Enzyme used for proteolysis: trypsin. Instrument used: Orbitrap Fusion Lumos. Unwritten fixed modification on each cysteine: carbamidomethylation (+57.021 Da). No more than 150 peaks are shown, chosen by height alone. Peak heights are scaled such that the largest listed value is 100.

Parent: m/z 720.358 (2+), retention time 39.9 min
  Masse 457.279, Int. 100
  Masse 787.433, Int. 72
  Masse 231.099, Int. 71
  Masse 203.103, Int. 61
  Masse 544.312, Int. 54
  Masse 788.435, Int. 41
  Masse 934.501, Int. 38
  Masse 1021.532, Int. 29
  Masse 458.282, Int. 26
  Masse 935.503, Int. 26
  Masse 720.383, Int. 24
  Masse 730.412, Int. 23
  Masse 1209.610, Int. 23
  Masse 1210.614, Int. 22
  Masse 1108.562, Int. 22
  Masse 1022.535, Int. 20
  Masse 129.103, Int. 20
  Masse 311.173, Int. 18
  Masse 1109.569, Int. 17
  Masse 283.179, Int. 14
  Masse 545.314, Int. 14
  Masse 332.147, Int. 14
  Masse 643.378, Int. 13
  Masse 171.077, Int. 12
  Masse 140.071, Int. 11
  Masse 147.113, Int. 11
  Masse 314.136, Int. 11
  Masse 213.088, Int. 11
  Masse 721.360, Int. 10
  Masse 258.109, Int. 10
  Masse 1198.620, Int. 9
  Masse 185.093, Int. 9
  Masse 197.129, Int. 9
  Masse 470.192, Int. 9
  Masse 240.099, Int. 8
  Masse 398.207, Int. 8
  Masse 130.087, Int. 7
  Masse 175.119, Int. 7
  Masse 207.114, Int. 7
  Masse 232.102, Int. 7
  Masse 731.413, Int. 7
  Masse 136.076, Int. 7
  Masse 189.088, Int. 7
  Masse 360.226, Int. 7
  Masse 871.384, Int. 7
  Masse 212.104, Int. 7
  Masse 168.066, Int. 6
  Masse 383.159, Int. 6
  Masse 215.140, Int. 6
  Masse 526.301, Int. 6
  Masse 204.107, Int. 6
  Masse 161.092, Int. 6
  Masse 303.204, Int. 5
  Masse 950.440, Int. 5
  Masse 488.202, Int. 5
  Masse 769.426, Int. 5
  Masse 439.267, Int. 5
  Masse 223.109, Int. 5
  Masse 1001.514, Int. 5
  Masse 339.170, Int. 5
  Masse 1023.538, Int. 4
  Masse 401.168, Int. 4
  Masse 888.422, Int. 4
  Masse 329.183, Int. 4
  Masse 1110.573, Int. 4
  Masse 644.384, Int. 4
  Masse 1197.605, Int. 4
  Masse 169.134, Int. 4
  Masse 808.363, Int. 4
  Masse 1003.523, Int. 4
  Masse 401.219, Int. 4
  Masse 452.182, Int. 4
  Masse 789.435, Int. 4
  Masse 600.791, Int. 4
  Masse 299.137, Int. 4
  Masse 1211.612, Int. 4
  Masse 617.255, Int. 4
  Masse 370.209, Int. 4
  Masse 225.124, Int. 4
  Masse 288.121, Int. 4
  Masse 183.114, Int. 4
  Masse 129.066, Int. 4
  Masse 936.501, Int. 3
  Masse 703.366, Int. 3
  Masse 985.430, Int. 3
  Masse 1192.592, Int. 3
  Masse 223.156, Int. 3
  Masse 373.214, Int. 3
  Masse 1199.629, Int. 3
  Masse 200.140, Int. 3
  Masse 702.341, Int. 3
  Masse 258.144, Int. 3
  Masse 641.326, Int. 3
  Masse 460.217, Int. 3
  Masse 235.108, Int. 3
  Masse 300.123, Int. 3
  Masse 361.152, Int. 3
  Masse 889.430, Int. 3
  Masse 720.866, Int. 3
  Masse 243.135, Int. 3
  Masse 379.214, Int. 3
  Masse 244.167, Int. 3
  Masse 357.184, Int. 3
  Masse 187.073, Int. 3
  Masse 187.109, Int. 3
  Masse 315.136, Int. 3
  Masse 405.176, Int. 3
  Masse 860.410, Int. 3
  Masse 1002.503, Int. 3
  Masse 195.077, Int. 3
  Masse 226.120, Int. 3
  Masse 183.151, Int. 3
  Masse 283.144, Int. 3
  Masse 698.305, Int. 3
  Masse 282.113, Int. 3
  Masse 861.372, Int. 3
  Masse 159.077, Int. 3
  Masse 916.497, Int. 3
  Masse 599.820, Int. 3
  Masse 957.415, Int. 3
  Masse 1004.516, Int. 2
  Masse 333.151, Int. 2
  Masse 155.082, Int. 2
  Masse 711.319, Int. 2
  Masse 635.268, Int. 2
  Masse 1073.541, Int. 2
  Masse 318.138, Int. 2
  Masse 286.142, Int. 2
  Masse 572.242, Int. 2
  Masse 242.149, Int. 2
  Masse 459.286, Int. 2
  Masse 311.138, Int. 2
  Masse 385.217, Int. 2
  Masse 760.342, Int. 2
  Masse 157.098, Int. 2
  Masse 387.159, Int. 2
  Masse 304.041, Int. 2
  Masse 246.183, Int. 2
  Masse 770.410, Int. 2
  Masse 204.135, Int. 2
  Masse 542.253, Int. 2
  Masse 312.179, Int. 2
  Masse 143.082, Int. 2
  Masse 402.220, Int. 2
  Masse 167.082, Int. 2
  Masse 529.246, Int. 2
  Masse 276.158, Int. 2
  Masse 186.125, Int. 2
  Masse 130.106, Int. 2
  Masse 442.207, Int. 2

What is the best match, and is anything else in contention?
TETSSFGSVSPGGVK
Conf.: 99%
Could also be: none

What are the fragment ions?
y5 457.279
y9 787.433
b2 231.099
a2 203.103
y6 544.312
y9+i 788.435
y10 934.501
y11 1021.532
y5+i 458.282
y10+i 935.503
y8 730.412
y13 1209.610
y13+i 1210.614
y12 1108.562
y11+i 1022.535
y1-H2O 129.103
internal-PGGV 311.173
y12+i 1109.569
y6+i 545.314
b3 332.147
y7 643.378
internal-TS-H2O 171.077
y1 147.113
b3-H2O 314.136
b2-H2O 213.088
internal-SP 185.093
y1-NH3 130.087
internal-SF-CO 207.114
b2+i 232.102
y8+i 731.413
internal-TS 189.088
y4 360.226
internal-PGG 212.104
y6-H2O 526.301
a2+i 204.107
internal-TS-CO 161.092
y3 303.204
b5-H2O 488.202
y9-H2O 769.426
y11+2i 1023.538
b4-H2O 401.168
y12+2i 1110.573
y7+i 644.384
y11-H2O 1003.523
y9+2i 789.435
internal-SPGG 299.137
y13+2i 1211.612
y10+2i 936.501
y13-NH3 1192.592
internal-SF 235.108
internal-SV 187.109
b3-H2O+i 315.136
y10-H2O 916.497
b3+i 333.151
internal-PG 155.082
b6-H2O 635.268
y5+2i 459.286
y9-H2O^2 385.217
internal-GV 157.098
y2 246.183
y9-NH3 770.410
internal-PGGV+i 312.179
internal-SP-H2O 167.082
y1-H2O+i 130.106

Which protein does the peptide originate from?
Protein 4.1 (EPB41L3, A0A6J2BMW8), residues 842 to 856.

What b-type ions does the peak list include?
b2 and b3.